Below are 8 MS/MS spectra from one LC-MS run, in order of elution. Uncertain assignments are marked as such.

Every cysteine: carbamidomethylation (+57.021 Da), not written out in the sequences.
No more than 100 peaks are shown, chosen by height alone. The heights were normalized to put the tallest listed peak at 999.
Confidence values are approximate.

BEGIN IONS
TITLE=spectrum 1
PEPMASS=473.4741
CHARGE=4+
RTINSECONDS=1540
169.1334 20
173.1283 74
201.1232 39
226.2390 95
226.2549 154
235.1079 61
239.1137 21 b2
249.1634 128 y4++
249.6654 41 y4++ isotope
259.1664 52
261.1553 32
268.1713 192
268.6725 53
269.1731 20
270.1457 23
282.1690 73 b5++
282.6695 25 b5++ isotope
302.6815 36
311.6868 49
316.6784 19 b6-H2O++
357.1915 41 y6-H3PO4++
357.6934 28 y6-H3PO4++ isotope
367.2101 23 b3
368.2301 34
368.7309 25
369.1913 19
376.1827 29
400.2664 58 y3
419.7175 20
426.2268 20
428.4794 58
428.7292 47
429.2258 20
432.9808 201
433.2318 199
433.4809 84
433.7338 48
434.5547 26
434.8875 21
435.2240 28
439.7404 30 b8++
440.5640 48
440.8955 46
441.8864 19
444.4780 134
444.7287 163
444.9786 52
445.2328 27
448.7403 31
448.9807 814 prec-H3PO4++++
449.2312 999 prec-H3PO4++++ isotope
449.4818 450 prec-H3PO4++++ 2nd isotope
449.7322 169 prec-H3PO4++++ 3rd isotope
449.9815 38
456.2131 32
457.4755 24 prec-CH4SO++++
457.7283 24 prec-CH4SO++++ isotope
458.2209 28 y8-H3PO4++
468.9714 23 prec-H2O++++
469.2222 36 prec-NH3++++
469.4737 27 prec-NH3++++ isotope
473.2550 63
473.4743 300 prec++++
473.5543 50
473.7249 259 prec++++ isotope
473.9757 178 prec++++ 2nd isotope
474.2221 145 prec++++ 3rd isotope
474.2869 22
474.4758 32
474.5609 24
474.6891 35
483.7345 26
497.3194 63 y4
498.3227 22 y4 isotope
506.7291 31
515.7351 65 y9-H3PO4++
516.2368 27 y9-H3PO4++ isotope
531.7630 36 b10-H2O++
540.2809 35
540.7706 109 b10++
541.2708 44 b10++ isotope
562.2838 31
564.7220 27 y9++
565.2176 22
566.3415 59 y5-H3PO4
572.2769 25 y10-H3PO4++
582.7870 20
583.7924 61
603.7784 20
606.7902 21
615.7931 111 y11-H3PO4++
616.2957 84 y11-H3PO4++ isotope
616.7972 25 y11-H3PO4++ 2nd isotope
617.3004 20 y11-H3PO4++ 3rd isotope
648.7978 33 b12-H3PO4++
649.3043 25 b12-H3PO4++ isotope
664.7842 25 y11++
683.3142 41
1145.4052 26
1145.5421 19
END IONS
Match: HTKPVSLDSDM[+15.9949]S[+79.9663]PPRK
Chance of being right: 0.99
Runners-up: none
Monoisotopic mass: 1889.8707 Da
Bond coverage: 8 of 15
Residues the ladder does not order: H1-T2, P4-V5, S6-L7, S9-D10, M11-S12, P14-K16

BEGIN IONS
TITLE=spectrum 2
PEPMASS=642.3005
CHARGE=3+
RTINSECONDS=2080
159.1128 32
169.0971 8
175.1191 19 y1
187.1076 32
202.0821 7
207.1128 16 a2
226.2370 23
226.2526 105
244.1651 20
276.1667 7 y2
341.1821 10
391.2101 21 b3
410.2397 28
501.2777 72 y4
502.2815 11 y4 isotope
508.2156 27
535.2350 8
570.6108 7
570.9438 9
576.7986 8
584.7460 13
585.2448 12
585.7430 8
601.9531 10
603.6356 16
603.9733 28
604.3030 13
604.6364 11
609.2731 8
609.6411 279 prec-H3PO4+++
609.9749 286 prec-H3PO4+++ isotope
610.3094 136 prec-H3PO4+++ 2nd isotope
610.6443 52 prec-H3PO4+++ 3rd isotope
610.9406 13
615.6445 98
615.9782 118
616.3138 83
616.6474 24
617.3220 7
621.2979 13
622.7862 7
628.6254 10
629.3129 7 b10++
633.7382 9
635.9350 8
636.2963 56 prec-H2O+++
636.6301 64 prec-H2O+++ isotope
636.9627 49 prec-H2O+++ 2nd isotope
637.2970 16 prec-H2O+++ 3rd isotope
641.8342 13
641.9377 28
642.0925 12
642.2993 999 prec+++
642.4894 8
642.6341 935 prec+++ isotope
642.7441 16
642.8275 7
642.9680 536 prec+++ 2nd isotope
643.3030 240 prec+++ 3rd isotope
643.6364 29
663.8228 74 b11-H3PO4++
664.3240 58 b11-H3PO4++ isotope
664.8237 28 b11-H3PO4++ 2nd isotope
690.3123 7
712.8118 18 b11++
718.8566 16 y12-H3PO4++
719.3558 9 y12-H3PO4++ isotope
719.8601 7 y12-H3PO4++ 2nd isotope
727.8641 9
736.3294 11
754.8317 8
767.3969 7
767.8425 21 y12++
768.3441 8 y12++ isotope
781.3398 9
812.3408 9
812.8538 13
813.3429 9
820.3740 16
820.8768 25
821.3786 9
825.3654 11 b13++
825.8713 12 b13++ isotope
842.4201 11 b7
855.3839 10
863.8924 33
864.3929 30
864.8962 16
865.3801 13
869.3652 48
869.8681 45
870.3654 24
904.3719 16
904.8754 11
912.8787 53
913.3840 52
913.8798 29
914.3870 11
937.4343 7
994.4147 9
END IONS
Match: SFRPQPEQMRS[+79.9663]PQTR
Chance of being right: 0.99
Runners-up: none
Monoisotopic mass: 1923.8775 Da
Bond coverage: 6 of 14
Residues the ladder does not order: S1-R3, P4-E7, Q8-R10, P12-Q13

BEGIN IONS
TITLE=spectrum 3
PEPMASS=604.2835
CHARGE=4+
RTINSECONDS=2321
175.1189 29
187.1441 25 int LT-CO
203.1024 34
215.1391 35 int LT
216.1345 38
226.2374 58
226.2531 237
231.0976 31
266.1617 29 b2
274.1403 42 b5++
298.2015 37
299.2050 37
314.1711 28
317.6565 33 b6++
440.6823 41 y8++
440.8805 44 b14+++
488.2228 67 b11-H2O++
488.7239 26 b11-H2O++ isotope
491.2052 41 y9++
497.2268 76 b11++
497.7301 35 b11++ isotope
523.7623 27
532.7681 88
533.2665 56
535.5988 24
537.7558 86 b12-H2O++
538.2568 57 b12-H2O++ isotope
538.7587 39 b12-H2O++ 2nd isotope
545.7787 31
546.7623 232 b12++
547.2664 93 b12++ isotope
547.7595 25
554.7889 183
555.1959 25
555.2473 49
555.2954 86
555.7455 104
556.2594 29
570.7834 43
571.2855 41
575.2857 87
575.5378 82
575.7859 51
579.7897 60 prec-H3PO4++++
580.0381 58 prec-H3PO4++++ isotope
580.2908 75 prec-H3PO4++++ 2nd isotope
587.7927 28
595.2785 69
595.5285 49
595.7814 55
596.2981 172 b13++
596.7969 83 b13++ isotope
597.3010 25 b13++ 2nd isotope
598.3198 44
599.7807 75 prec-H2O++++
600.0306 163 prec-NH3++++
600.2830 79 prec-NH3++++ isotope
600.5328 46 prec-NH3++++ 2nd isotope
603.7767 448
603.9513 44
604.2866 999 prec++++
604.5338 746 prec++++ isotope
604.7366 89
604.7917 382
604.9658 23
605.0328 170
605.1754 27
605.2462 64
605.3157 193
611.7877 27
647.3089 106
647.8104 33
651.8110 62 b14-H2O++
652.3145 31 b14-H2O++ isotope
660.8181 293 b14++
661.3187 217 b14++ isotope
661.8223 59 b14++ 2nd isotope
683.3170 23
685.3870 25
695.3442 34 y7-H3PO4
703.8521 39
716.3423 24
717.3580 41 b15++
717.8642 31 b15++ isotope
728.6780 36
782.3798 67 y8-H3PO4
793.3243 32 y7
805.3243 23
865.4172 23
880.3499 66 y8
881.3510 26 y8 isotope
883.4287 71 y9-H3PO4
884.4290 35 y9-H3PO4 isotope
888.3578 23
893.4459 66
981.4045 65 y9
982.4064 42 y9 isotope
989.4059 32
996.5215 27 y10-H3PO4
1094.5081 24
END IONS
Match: HKGSHSGTGGSVVELTSTSS[+79.9663]HGPK
Chance of being right: 0.60
Runners-up: HKGSHSGTGGSVVELTSTS[+79.9663]SHGPK (confidence 0.35)
Too few site-determining ions to place the modification firmly.

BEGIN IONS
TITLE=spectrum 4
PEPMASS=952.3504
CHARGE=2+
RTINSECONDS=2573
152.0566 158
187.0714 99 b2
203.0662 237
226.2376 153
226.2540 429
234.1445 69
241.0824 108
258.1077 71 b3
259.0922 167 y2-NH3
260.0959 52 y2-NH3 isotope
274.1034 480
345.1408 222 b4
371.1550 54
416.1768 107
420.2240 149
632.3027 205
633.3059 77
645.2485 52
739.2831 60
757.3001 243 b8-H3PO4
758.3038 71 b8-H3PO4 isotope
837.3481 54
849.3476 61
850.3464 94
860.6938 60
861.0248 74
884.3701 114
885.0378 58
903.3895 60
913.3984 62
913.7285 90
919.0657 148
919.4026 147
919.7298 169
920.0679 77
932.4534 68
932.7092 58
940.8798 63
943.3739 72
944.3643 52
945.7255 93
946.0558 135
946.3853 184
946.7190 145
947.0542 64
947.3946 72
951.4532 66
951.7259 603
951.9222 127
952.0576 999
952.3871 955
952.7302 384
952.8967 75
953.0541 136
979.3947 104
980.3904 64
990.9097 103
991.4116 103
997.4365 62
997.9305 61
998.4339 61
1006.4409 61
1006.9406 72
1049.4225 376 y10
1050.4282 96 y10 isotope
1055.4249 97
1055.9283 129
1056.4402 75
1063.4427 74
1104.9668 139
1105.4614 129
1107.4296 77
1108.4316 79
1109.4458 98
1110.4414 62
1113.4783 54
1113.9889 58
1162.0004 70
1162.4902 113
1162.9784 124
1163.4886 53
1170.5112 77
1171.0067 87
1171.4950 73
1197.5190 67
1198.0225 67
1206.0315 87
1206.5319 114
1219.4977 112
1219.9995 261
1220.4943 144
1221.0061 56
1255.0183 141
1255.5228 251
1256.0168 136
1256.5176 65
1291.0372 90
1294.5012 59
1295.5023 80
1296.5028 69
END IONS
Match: GEAST[+79.9663]EAEPMDASSNAQE
Chance of being right: 0.65
Runners-up: GEAS[+79.9663]TEAEPMDASSNAQE (confidence 0.20)
Too few site-determining ions to place the modification firmly.

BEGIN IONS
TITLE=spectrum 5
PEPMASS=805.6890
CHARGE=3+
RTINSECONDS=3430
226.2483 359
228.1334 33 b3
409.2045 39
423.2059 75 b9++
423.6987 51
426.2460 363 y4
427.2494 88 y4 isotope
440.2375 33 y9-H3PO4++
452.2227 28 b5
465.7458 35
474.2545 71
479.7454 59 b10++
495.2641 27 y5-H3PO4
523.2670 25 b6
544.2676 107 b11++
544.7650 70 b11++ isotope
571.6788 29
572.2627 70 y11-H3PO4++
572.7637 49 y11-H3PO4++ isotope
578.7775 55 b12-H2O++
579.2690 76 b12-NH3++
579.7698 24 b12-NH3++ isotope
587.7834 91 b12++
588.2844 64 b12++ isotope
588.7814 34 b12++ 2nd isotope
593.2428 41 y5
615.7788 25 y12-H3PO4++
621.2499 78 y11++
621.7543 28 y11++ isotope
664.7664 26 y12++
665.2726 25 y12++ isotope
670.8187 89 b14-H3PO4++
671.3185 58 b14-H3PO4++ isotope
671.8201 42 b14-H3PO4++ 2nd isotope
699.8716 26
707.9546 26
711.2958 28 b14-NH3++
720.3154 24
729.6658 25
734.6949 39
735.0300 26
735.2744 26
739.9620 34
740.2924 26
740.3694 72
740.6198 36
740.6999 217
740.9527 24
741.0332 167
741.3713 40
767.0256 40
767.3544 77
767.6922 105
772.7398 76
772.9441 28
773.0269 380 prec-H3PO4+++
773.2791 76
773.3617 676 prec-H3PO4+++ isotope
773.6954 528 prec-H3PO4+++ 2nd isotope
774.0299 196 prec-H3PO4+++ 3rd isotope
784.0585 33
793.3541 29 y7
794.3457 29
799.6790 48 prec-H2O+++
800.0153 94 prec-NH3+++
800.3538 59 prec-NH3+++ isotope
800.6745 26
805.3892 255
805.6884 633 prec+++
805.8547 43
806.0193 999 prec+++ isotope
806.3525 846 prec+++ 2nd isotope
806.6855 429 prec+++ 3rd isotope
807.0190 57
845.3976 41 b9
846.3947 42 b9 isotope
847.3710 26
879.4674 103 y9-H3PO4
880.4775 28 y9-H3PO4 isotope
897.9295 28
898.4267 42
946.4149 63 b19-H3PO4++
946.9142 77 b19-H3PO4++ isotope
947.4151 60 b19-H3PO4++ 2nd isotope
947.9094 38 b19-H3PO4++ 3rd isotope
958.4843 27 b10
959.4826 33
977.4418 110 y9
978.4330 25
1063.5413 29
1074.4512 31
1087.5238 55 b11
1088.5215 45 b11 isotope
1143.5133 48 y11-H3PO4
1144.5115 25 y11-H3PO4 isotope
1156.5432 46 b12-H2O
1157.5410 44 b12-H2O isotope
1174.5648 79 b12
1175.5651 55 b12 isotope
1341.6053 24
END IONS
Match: IGGSHAANHLESPS[+79.9663]PSSLS[+79.9663]PPGR
Chance of being right: 0.98
Runners-up: none
Monoisotopic mass: 2414.0417 Da
Bond coverage: 11 of 22
Residues the ladder does not order: I1-G3, S4-H5, A7-H9, P13-S14, P15-S16, S17-L18, P20-R23

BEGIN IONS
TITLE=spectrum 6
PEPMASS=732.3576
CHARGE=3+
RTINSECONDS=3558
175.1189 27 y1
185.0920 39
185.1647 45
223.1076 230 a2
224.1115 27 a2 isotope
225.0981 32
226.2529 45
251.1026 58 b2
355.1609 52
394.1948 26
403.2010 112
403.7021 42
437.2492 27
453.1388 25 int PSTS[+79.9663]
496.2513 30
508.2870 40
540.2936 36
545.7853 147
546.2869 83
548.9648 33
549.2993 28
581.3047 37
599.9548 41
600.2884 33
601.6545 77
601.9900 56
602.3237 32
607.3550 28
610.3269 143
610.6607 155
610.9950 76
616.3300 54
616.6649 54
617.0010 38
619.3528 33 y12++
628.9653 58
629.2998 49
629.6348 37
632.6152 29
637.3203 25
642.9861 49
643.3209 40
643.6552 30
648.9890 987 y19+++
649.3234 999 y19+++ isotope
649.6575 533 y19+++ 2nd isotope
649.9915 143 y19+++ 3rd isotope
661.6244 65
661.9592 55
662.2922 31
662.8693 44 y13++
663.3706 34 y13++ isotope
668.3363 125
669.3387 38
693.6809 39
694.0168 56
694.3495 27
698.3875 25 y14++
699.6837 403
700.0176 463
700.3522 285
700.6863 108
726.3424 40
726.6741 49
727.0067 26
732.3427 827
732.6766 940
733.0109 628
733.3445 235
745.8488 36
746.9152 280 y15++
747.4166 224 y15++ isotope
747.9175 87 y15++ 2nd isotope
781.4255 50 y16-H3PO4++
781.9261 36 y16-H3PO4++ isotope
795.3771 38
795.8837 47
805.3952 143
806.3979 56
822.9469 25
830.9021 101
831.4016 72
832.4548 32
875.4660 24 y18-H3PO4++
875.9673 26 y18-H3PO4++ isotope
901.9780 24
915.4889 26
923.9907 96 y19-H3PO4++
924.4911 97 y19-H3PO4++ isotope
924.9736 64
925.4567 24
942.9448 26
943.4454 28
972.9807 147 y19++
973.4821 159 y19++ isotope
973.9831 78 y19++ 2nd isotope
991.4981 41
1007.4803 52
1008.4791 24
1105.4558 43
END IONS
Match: SYPSTS[+79.9663]PASSSAVTGPPRPIR
Chance of being right: 0.99
Runners-up: none
Monoisotopic mass: 2194.0420 Da
Bond coverage: 6 of 20
Residues the ladder does not order: S1-Y2, P3-S6, S10-I20

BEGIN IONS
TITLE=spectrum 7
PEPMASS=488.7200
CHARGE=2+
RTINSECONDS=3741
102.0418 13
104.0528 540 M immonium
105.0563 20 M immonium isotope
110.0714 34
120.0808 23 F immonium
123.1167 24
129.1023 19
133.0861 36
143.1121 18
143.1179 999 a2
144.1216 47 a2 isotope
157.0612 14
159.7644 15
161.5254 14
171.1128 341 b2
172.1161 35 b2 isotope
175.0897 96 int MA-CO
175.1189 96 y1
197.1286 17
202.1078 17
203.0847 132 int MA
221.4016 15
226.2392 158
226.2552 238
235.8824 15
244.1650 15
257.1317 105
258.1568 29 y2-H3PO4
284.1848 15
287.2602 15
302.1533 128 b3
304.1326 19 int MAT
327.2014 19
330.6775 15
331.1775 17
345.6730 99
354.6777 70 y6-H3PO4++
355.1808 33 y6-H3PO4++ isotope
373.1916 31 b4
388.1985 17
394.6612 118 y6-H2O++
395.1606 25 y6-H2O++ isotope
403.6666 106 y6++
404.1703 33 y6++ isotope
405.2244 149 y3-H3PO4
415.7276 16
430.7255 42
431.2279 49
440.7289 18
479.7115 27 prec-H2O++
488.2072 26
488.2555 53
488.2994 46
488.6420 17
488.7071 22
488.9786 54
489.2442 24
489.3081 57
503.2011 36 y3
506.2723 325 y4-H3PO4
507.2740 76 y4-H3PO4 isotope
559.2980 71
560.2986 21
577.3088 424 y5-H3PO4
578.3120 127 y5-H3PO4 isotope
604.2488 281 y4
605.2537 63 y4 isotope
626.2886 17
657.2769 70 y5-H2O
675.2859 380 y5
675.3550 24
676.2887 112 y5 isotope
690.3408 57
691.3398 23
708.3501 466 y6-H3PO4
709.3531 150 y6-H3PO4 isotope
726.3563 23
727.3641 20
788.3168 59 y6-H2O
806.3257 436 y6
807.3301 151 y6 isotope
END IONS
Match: GIMATFT[+79.9663]R
Chance of being right: 0.99
Runners-up: none
Monoisotopic mass: 975.4249 Da
Bond coverage: 5 of 7
Residues the ladder does not order: G1-I2, F6-T7

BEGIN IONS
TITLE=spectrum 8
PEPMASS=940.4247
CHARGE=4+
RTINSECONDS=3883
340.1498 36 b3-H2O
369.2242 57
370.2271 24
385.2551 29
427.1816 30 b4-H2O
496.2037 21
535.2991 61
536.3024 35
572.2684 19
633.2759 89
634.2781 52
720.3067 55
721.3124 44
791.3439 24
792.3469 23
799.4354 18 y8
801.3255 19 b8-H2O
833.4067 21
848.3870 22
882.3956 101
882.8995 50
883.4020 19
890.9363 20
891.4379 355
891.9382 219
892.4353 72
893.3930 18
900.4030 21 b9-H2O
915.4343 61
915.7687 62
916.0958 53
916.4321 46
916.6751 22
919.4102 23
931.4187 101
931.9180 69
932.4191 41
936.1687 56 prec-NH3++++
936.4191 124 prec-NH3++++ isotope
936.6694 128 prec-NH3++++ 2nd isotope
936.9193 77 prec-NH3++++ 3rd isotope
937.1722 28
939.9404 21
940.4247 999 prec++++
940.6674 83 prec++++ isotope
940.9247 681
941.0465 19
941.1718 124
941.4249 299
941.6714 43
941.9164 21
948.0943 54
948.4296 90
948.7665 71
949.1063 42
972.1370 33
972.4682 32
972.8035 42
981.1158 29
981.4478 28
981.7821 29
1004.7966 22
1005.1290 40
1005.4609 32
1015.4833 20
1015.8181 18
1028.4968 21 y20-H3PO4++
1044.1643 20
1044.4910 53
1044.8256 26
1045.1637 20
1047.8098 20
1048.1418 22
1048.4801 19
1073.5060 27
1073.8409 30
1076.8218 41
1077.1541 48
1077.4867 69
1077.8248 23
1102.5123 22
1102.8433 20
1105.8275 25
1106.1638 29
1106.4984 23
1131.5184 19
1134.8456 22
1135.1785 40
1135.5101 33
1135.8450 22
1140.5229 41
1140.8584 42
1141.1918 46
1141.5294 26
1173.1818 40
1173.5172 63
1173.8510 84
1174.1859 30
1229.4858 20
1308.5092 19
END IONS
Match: ELDSSSEAVSGNSDKVGADDLS[+79.9663]DSEKEKPNLVGDGK
Chance of being right: 0.40
Runners-up: ELDSSSEAVSGNS[+79.9663]DKVGADDLSDSEKEKPNLVGDGK (confidence 0.10); ELDSSSEAVS[+79.9663]GNSDKVGADDLSDSEKEKPNLVGDGK (confidence 0.05)
Too few site-determining ions to place the modification firmly.

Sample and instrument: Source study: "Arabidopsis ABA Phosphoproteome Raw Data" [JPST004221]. The biological source of the sample is Arabidopsis thaliana. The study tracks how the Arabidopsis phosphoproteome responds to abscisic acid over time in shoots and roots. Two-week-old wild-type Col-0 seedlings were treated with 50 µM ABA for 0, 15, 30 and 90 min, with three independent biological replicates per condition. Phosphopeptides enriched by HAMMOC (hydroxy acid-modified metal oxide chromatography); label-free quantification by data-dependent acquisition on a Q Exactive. Experimental condition: strain: Col-0; genotype: wild type; material: root; treatment: abscisic acid (ABA); dose: 50 µM; time: 0 min; extract: phosphopeptide enrichment (HAMMOC). Digestion was done with trypsin. Measured on Q Exactive (HCD).